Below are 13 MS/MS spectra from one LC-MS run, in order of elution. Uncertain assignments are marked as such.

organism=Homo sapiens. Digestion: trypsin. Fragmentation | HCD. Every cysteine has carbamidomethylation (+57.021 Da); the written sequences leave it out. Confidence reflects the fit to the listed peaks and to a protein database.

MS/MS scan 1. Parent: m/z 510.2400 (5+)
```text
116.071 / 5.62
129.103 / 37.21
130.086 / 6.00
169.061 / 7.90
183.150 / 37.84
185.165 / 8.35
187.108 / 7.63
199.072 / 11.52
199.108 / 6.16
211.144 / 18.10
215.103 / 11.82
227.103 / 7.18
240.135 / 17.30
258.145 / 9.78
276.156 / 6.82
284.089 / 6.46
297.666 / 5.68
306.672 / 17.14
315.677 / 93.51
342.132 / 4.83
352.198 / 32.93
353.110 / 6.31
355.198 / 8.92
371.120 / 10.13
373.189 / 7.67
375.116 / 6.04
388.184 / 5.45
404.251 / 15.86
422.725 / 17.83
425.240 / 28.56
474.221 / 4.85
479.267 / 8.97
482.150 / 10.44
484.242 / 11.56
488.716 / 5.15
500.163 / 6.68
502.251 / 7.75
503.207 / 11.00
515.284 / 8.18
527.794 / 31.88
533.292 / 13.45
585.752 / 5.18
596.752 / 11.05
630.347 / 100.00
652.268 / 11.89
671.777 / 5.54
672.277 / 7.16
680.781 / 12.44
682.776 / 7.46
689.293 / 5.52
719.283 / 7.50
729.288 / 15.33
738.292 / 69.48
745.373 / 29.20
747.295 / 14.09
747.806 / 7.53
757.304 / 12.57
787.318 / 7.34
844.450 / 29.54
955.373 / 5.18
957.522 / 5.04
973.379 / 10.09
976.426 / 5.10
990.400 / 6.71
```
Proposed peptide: EGDSEKESEKSDGDPIVDPEKEK
ID confidence: high
Also possible: n/a
Formula: C104H167N27O47; From protein: SWI/SNF complex subunit SMARCC2 (SMARCC2, Q8TAQ2)
Peaks accounted for:
129.10	y(1)-H2O
130.09	y(1)-NH3
169.06	b(2)-H2O
183.15	internal PI-CO
187.11	internal VD-CO
199.11	internal PE-CO
211.14	internal PI
215.10	internal VD
227.10	internal PE
258.15	y(2)-H2O
276.16	y(2)
284.09	b(3)-H2O
306.67	y(5)-H2O^2
315.68	y(5)^2
342.13	internal DPE
352.20	y(9)^3
355.20	internal PEK
371.12	b(4)-H2O
373.19	y(6)^2
375.12	internal SDGD
388.18	internal KSDG
404.25	y(3)
422.73	y(7)^2
425.24	internal DPIV
474.22	internal SEKE
479.27	y(8)^2
484.24	internal PEKE
500.16	b(5)-H2O
515.28	y(4)-H2O
527.79	y(9)^2
533.29	y(4)
630.35	y(5)
652.27	b(12)-H2O^2
680.78	b(13)-H2O^2
738.29	b(14)-H2O^2
745.37	y(6)
747.30	b(14)^2
757.30	b(7)-H2O
787.32	b(15)-NH3^2
844.45	y(7)
957.52	y(8)
973.38	b(9)-H2O

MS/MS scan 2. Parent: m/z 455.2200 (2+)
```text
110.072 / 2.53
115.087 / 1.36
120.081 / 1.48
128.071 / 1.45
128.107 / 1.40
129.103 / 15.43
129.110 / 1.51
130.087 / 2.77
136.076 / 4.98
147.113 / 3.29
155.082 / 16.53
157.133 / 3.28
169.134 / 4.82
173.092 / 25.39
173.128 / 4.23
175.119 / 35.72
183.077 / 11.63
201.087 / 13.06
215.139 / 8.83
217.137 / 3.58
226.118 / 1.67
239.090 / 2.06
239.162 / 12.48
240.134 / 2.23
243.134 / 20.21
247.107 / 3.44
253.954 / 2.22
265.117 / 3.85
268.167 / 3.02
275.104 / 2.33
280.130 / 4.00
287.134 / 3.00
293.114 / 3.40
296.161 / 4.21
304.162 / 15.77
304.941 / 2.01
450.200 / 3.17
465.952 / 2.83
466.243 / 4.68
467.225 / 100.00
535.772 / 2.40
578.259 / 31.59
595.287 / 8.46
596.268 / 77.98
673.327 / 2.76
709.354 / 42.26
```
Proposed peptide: EALEYQ(+0.98)R
ID confidence: very high
Also possible: n/a
Formula: C39H60N10O15; From protein: SWI/SNF complex subunit SMARCC2 (SMARCC2, Q8TAQ2)
Peaks accounted for:
136.08	Y immonium
173.09	a(2)
175.12	y(1)
183.08	b(2)-H2O
201.09	b(2)
215.14	internal LE-CO
243.13	internal LE
265.12	internal EY-CO
275.10	internal EY-H2O
287.13	y(2)-NH3
293.11	internal EY
296.16	b(3)-H2O
304.16	y(2)
450.20	y(3)-NH3
467.23	y(3)
578.26	y(4)-H2O
596.27	y(4)
709.35	y(5)

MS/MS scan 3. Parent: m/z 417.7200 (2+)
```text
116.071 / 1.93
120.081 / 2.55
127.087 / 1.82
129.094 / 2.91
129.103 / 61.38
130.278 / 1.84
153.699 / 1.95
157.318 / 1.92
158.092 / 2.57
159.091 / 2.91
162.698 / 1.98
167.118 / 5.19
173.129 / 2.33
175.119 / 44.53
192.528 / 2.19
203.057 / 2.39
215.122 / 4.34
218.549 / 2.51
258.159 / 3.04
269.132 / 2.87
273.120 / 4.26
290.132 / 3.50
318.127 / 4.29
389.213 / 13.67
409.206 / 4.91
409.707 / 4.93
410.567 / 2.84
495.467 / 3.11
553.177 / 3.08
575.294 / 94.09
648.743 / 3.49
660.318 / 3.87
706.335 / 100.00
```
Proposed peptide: KMWVDR
ID confidence: very high
Also possible: n/a
Formula: C37H59N11O9S; From protein: AT-rich interactive domain-containing protein 1A (ARID1A, O14497)
Peaks accounted for:
158.09	y(1)-NH3
159.09	W immonium
175.12	y(1)
273.12	y(2)-NH3
290.13	internal MW-CO
318.13	internal MW
389.21	y(3)
409.21	precursor-NH3^2
409.71	precursor-NH3^2 isotope
575.29	y(4)
660.32	b(5)
706.34	y(5)

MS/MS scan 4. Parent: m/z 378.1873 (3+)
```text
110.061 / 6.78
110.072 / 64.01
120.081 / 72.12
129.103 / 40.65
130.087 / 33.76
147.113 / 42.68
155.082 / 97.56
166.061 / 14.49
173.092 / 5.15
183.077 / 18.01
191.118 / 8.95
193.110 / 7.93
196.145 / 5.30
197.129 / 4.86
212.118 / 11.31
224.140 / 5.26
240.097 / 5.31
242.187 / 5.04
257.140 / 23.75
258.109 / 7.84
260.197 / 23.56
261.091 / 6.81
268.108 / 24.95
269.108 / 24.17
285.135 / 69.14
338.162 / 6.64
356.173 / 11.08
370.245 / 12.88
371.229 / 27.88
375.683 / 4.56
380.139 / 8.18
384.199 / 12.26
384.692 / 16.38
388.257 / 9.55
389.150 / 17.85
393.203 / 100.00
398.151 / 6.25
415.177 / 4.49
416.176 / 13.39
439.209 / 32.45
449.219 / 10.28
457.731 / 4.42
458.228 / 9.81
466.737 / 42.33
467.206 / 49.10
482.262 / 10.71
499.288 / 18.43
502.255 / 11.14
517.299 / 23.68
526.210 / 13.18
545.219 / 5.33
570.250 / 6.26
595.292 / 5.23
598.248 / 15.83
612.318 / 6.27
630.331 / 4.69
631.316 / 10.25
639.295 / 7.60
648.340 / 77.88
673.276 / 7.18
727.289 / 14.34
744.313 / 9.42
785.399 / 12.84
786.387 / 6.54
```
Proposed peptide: Q(+0.98)AFHMEQLK
ID confidence: very high
Also possible: n/a
Formula: C50H77N13O15S; From protein: SWI/SNF complex subunit SMARCC2 (SMARCC2, Q8TAQ2)
Peaks accounted for:
110.07	H immonium
120.08	F immonium
129.10	y(1)-H2O
130.09	y(1)-NH3
147.11	y(1)
173.09	a(2)
183.08	b(2)-H2O
240.10	internal EQ-H2O
242.19	y(2)-H2O
257.14	internal FH-CO
258.11	internal EQ
260.20	y(2)
261.09	internal ME
269.11	internal HM
285.14	internal FH
356.17	internal AFH
370.25	y(3)-H2O
371.23	y(3)-NH3
380.14	internal HME-H2O
384.20	y(6)-H2O^2
384.69	y(6)-NH3^2
388.26	y(3)
389.15	internal MEQ
393.20	y(6)^2
398.15	internal HME
416.18	internal FHM
457.73	y(7)-H2O^2
458.23	y(7)-NH3^2
466.74	y(7)^2
467.21	b(4)-H2O
499.29	y(4)-H2O
502.26	y(8)^2
517.30	y(4)
526.21	internal HMEQ
545.22	internal FHME
598.25	b(5)-H2O
630.33	y(5)-H2O
631.32	y(5)-NH3
648.34	y(5)
727.29	b(6)-H2O
785.40	y(6)

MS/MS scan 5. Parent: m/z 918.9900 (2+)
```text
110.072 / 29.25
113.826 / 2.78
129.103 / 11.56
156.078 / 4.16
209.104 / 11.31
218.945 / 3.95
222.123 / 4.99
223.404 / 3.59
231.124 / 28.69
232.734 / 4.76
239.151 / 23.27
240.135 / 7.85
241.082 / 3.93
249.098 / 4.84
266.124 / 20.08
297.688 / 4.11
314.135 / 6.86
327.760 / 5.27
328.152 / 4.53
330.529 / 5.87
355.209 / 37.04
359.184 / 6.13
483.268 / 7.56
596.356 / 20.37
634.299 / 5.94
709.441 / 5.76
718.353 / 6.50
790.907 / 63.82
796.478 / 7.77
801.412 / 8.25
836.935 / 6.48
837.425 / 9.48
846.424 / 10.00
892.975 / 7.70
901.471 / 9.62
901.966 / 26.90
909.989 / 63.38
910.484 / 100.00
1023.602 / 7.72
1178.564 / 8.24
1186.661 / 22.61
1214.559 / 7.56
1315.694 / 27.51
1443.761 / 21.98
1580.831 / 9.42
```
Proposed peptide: QKHQEYLNSILQHAK
ID confidence: very high
Also possible: n/a
Formula: C81H129N25O24
Peaks accounted for:
110.07	H immonium
129.10	y(1)-H2O
209.10	internal HA
239.15	b(2)-H2O
240.14	b(2)-NH3
266.12	internal HQ
355.21	y(3)
483.27	y(4)
596.36	y(5)
634.30	b(5)-NH3
709.44	y(6)
790.91	y(13)^2
796.48	y(7)
801.41	b(13)-H2O^2
836.94	b(14)-H2O^2
837.43	b(14)-NH3^2
909.99	precursor-H2O^2
910.48	precursor-NH3^2
1023.60	y(9)
1186.66	y(10)
1315.69	y(11)
1443.76	y(12)
1580.83	y(13)

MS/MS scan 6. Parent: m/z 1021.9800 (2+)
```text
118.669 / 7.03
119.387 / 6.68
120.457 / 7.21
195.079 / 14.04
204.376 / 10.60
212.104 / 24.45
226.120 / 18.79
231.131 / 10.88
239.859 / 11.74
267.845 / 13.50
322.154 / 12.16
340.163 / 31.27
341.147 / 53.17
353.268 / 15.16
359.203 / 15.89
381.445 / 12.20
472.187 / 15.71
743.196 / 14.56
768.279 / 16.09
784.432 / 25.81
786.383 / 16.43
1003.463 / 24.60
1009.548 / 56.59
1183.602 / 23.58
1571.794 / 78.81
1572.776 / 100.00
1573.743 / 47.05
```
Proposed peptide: NPQ(+0.98)MPQYSSPQPGSALSPR
ID confidence: moderate
Also possible: N(+0.98)PQMPQYSSPQPGSALSPR, very low
From protein: AT-rich interactive domain-containing protein 1A (ARID1A, O14497)
Peaks accounted for for the leading candidate:
195.08	b(2)-NH3
212.10	b(2)
226.12	internal PQ
341.15	b(3)
359.20	y(3)
472.19	b(4)
784.43	y(8)
786.38	y(15)^2
1009.55	y(10)
1183.60	y(12)
1571.79	y(15)

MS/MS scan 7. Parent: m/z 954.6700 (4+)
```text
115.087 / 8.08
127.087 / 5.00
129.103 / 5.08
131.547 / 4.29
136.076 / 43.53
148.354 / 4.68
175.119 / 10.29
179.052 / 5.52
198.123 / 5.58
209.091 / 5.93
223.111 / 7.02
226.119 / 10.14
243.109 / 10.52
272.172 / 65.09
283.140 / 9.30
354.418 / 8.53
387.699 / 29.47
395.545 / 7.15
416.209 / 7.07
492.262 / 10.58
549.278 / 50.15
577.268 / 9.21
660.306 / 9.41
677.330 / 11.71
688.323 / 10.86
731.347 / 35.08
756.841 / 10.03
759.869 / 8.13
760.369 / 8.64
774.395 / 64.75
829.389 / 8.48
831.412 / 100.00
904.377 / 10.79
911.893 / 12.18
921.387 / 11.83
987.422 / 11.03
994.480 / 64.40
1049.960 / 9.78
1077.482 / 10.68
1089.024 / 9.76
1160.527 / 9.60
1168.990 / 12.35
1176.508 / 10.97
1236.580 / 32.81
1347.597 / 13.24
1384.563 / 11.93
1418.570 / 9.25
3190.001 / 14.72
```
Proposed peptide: QPSGGQIHTGMGSYQQN(+0.98)SMGSYGPQGGQYGPQGGYPR
ID confidence: very low
Also possible: Q(+0.98)PSGGQIHTGMGSYQQNSMGSYGPQGGQYGPQGGYPR, very low; QPSGGQIHTGMGSYQQ(+0.98)NSMGSYGPQGGQYGPQGGYPR, very low; QPSGGQIHTGMGSYQ(+0.98)QNSMGSYGPQGGQYGPQGGYPR, very low
Peaks accounted for for the leading candidate:
136.08	Y immonium
175.12	y(1)
198.12	a(2)
209.09	b(2)-NH3
226.12	b(2)
243.11	internal GGQ
272.17	y(2)
283.14	internal GPQ
387.70	y(7)^2
416.21	y(8)^2
492.26	y(4)
549.28	y(5)
660.31	y(6)-NH3
677.33	y(6)
731.35	y(14)^2
774.40	y(7)
831.41	y(8)
994.48	y(9)
1077.48	b(11)-NH3
1168.99	b(23)-H2O^2
1236.58	y(12)
1347.60	y(13)-NH3

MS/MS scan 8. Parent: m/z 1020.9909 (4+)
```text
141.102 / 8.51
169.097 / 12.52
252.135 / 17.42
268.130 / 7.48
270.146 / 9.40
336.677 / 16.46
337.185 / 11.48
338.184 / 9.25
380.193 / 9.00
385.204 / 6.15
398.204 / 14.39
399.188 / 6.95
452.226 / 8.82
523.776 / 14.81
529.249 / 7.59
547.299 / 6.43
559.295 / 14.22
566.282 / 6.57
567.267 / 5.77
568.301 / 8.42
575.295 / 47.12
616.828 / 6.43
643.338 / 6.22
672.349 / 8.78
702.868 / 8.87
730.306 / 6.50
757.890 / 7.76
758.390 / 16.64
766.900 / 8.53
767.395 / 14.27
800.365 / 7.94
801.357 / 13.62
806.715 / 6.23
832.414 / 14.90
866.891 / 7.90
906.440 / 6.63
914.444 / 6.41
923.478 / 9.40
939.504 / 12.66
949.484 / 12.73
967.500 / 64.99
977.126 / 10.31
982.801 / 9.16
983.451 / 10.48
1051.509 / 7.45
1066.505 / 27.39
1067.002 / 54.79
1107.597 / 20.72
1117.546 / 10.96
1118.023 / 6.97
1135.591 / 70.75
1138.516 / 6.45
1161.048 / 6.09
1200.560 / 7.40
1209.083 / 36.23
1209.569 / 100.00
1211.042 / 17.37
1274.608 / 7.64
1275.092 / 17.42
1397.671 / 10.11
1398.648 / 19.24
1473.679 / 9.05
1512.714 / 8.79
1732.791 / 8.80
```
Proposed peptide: RPSYAPPPTPAPATQMPSTPGFVGYNPYSHLAYN(+0.98)NYR
ID confidence: high
Also possible: RPSYAPPPTPAPATQMPSTPGFVGYNPYSHLAYNN(+0.98)YR, very low
Formula: C187H266N48O54S; From protein: SWI/SNF-related matrix-associated actin-dependent regulator of chromatin subfamily E member 1 (SMARCE1, Q969G3)
Peaks accounted for for the leading candidate:
141.10	internal AP-CO
169.10	internal AP
252.14	internal TPA-H2O
270.15	internal TPA
336.68	b(6)^2
338.18	y(2)
385.20	b(7)^2
398.20	internal PATQ
452.23	y(3)
523.78	b(10)-H2O^2
529.25	internal PATQM
547.30	a(5)
559.30	b(11)-H2O^2
568.30	b(11)^2
575.30	b(5)
616.83	b(12)^2
643.34	b(13)-H2O^2
672.35	b(6)
702.87	b(14)^2
730.31	y(5)
757.89	b(15)-H2O^2
758.39	b(15)-NH3^2
766.90	b(15)^2
767.40	b(15)^2 isotope
801.36	y(6)
806.72	y(21)^3
832.41	b(16)^2
866.89	y(14)^2
914.44	y(7)
939.50	a(9)
949.48	b(9)-H2O
967.50	b(9)
982.80	y(26)^3
1051.51	y(8)
1067.00	y(18)^2
1107.60	a(11)
1135.59	b(11)
1138.52	y(9)
1161.05	y(20)^2
1200.56	y(21)-H2O^2
1209.57	y(21)^2
1275.09	y(22)^2
1398.65	y(11)
1473.68	y(26)^2
1512.71	y(12)
1732.79	y(14)

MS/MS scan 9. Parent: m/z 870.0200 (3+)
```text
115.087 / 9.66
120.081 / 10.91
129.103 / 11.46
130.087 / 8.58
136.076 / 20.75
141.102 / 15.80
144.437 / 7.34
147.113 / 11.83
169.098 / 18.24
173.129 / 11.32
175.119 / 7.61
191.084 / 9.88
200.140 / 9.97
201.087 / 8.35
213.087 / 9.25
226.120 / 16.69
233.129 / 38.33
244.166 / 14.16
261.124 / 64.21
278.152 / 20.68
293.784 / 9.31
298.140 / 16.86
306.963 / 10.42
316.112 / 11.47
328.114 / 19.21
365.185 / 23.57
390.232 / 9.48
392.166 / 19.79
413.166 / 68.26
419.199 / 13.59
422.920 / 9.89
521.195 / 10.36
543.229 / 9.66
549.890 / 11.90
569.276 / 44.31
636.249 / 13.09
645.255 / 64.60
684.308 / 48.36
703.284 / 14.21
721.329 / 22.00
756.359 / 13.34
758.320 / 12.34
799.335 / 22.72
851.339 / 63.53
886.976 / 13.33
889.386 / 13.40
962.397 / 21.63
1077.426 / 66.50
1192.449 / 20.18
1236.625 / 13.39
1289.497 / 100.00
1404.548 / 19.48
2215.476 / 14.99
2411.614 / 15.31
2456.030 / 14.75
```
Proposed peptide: GEPYMSIQ(+0.98)PAEDPDDYDDGFSMK
ID confidence: high
Also possible: GEPYMSIQPAEDPDDYDDGFSMK selected as M+1, very low
Formula: C112H158N24O44S2; From protein: SWI/SNF-related matrix-associated actin-dependent regulator of chromatin subfamily E member 1 (SMARCE1, Q969G3)
Peaks accounted for for the leading candidate:
120.08	F immonium
129.10	y(1)-H2O
130.09	y(1)-NH3
136.08	Y immonium
141.10	internal PA-CO
147.11	y(1)
169.10	internal PA
201.09	internal AE
213.09	internal DP
261.12	y(2)-NH3
278.15	y(2)
298.14	internal Q(+0.98)PA
316.11	internal AED
328.11	internal DPD
365.19	y(3)
392.17	internal PYM
413.17	internal PAED
569.28	y(5)
636.25	y(11)-H2O^2
645.26	y(11)^2
684.31	y(6)
721.33	internal PYMSIQ(+0.98)
799.34	y(7)
851.34	y(15)^2
889.39	b(8)-H2O
962.40	y(8)
1077.43	y(9)
1192.45	y(10)
1289.50	y(11)
1404.55	y(12)

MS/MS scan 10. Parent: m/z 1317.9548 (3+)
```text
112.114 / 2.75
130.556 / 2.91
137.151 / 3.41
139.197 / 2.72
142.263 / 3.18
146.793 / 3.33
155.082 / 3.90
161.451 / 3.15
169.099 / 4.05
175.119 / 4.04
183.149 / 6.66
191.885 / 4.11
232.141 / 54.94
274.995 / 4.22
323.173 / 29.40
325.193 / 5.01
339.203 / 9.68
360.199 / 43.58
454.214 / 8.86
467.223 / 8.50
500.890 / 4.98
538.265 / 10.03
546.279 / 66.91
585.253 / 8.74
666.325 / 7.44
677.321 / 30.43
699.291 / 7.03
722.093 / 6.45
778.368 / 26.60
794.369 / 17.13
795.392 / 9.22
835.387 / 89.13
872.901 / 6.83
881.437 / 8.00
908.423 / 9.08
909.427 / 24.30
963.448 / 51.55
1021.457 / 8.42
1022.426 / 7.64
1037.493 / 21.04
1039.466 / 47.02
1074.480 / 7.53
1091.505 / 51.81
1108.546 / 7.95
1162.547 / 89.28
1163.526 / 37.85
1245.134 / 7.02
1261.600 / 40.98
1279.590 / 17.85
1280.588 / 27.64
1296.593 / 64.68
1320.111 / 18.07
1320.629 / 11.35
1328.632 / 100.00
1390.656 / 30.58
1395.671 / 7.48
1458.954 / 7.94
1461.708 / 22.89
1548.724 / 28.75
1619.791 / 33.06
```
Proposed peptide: VSAPPGTNAQQNMPPQMMGGPIQASAEVAQQGTMWQGR
ID confidence: high
Also possible: n/a
Formula: C165H263N51O54S4; From protein: AT-rich interactive domain-containing protein 1A (ARID1A, O14497)
Peaks accounted for:
155.08	internal PG
169.10	b(2)-H2O
175.12	y(1)
232.14	y(2)
323.17	internal PPQ
339.20	internal PIQ
360.20	y(3)
454.21	internal MPPQ
467.22	internal PPGTN
538.27	internal PPGTNA
546.28	y(4)
585.25	internal PPQMM
677.32	y(5)
778.37	y(6)
795.39	b(9)
835.39	y(7)
963.45	y(8)
1074.48	y(9)-NH3
1091.51	y(9)
1162.55	y(10)
1261.60	y(11)
1279.59	b(13)-NH3
1280.59	b(13)-NH3 isotope
1296.59	b(13)
1320.11	y(25)-NH3^2
1328.63	y(25)^2
1390.66	y(12)
1461.71	y(13)
1548.72	y(14)

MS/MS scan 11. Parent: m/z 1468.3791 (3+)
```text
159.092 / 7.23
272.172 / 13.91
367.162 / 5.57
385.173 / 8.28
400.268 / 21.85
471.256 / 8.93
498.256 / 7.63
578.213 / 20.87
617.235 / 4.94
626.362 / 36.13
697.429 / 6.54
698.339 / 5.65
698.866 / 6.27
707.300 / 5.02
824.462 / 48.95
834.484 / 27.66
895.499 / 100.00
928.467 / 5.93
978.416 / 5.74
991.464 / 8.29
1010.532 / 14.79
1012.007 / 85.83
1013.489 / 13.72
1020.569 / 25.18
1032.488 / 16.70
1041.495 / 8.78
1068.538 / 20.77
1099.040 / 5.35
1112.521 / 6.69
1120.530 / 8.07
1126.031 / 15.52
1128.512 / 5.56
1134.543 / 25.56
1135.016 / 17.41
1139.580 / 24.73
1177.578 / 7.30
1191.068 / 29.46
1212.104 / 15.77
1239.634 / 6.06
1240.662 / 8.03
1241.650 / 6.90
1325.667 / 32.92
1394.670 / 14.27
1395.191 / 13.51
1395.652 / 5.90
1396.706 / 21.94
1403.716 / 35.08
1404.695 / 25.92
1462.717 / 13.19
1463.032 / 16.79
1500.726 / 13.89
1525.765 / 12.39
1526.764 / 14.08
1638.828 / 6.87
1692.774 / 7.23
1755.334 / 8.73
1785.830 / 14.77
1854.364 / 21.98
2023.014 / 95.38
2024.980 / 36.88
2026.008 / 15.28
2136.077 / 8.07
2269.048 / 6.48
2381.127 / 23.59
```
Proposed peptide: DKQVLLHWGYYPDSYDTWIPASEIEASVEDAPTPEKPR
ID confidence: very high
Also possible: n/a
Formula: C201H292N48O64; From protein: SWI/SNF complex subunit SMARCC2 (SMARCC2, Q8TAQ2)
Peaks accounted for:
159.09	W immonium
272.17	y(2)
385.17	internal PASE
400.27	y(3)
471.26	b(4)
498.26	internal PASEI
578.21	internal PDSYD
626.36	y(5)
697.43	b(6)
698.87	y(13)^2
824.46	y(7)
834.48	b(7)
895.50	y(8)
1010.53	y(9)
1012.01	y(19)^2
1020.57	b(8)
1032.49	b(17)-H2O^2
1041.50	b(17)^2
1068.54	y(20)^2
1126.03	b(18)-NH3^2
1134.54	b(18)^2
1139.58	y(10)
1191.07	b(19)^2
1212.10	y(22)^2
1240.66	b(10)
1325.67	y(12)
1394.67	y(25)^2
1396.71	y(13)
1403.72	b(11)
1462.72	precursor-NH3^3
1500.73	y(27)^2
1525.77	y(14)
1526.76	y(14) isotope
1638.83	y(15)
2023.01	y(19)
2136.08	y(20)
2381.13	b(19)

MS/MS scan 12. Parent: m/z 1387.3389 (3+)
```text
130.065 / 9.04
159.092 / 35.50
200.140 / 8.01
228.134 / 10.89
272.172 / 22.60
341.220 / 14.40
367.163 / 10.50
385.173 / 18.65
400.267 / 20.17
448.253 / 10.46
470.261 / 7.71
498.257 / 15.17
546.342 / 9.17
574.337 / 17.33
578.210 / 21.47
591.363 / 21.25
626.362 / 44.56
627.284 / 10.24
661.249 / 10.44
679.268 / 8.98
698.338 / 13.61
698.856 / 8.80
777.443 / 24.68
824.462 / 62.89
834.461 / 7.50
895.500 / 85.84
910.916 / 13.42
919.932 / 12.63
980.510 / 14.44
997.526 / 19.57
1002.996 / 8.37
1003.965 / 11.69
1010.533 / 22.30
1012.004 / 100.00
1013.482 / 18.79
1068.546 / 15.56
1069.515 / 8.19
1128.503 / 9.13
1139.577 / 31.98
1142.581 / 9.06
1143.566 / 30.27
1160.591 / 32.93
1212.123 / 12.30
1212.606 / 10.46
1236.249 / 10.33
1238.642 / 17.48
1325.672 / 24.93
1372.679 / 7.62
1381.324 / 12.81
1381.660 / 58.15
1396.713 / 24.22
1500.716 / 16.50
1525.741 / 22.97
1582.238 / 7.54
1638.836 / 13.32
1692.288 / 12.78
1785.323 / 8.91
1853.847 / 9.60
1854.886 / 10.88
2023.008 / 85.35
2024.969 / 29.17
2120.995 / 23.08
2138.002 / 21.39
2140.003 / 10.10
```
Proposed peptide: QVLLHWGYYPDSYDTWIPASEIEASVEDAPTPEKPR
ID confidence: very high
Also possible: n/a
Formula: C191H275N45O60; From protein: SWI/SNF complex subunit SMARCC2 (SMARCC2, Q8TAQ2)
Peaks accounted for:
159.09	W immonium
200.14	a(2)
228.13	b(2)
272.17	y(2)
341.22	b(3)
385.17	internal PASE
400.27	y(3)
448.25	y(8)^2
498.26	internal PASEI
574.34	b(5)-NH3
578.21	internal PDSYD
591.36	b(5)
626.36	y(5)
698.86	y(13)^2
777.44	b(6)
824.46	y(7)
834.46	b(7)
895.50	y(8)
910.92	b(15)-H2O^2
919.93	b(15)^2
980.51	b(8)-NH3
997.53	b(8)
1003.00	y(19)-H2O^2
1003.97	b(16)-H2O^2
1010.53	y(9)
1012.00	y(19)^2
1068.55	y(20)^2
1069.52	b(17)^2
1139.58	y(10)
1142.58	b(9)-H2O
1143.57	b(9)-NH3
1160.59	b(9)
1212.12	y(22)^2
1238.64	y(11)
1325.67	y(12)
1372.68	b(11)
1381.32	precursor-H2O^3
1381.66	precursor-NH3^3
1396.71	y(13)
1500.72	y(27)^2
1525.74	y(14)
1582.24	y(28)^2
1638.84	y(15)
1692.29	y(30)^2
1785.32	y(31)^2
1853.85	y(32)^2
2023.01	y(19)
2121.00	b(17)-NH3
2138.00	b(17)

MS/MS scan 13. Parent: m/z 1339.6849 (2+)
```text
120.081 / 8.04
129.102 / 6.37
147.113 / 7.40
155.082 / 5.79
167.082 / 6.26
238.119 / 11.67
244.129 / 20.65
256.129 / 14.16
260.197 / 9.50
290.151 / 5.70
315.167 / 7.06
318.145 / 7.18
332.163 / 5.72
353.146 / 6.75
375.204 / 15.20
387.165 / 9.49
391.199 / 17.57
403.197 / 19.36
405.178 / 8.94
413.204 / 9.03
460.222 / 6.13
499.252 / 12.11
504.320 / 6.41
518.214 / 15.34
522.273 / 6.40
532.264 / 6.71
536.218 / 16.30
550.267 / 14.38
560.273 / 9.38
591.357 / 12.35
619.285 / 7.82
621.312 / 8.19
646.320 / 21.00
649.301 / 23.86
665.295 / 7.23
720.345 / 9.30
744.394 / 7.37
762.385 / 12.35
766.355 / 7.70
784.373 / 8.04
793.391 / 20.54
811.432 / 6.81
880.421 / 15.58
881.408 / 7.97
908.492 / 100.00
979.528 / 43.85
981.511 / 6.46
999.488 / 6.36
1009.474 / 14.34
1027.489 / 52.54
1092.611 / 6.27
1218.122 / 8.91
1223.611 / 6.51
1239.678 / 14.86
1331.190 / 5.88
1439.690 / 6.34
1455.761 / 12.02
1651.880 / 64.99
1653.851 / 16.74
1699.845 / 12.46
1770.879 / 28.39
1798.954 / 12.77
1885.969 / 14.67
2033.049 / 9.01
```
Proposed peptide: KDPSAFFSFPVTDFIAPGYSMIIK
ID confidence: very high
Also possible: n/a
Formula: C129H188N26O34S; From protein: Bromodomain-containing protein 7 (BRD7, Q9NPI1)
Peaks accounted for:
120.08	F immonium
129.10	y(1)-H2O
147.11	y(1)
155.08	internal PG
238.12	internal PSA-H2O
244.13	b(2)
256.13	internal PSA
260.20	y(2)
318.15	internal PGY
332.16	internal SFP
403.20	internal PSAF
405.18	internal PGYS
413.20	internal PVTD
499.25	b(5)
504.32	y(4)
536.22	internal PGYSM
550.27	internal PSAFF
560.27	internal PVTDF
591.36	y(5)
646.32	b(6)
649.30	internal PGYSMI
720.35	b(13)^2
793.39	b(7)
811.43	y(7)
880.42	b(8)
908.49	y(8)
979.53	y(9)
999.49	a(9)
1009.47	b(9)-H2O
1027.49	b(9)
1092.61	y(10)
1218.12	y(22)^2
1223.61	b(11)
1239.68	y(11)
1439.69	b(13)
1455.76	y(13)
1651.88	y(15)
1699.85	b(15)
1770.88	b(16)
1798.95	y(16)
1885.97	y(17)
2033.05	y(18)